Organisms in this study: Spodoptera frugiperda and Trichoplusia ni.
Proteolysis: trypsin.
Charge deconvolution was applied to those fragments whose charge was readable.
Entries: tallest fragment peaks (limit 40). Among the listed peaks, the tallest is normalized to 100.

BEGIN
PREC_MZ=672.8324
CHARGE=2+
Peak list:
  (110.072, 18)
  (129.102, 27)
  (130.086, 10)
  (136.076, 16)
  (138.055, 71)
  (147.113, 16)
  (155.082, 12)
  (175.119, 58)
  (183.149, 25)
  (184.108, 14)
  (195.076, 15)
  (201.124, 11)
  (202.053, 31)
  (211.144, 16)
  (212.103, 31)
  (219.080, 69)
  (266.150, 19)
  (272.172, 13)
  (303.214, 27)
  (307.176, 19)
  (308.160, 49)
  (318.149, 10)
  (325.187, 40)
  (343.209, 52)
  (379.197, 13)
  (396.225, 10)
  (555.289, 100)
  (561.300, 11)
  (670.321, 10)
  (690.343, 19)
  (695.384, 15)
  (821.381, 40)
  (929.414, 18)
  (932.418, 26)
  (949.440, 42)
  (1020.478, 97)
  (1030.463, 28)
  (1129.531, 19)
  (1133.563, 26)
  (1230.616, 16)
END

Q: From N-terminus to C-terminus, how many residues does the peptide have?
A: Residues: 11.

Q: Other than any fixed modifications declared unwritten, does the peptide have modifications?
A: No.

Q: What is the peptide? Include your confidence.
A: {"NPLAQMEEEKR": "very strong"}

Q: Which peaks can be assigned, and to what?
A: y1 at 175.119, internal PL-CO at 183.149, a2 at 184.108, b2-NH3 at 195.076, internal PL at 211.144, b2 at 212.103, y2 at 303.214, b3-H2O at 307.176, b3-NH3 at 308.160, b3 at 325.187, b4-NH3 at 379.197, b4 at 396.225, y4 at 561.300, internal PLAQME at 670.321, y5 at 690.343, y6 at 821.381, y7-NH3 at 932.418, y7 at 949.440, y8 at 1020.478, y9 at 1133.563, y10 at 1230.616

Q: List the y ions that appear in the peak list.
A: y1, y2, y4, y5, y6, y7, y8, y9 and y10.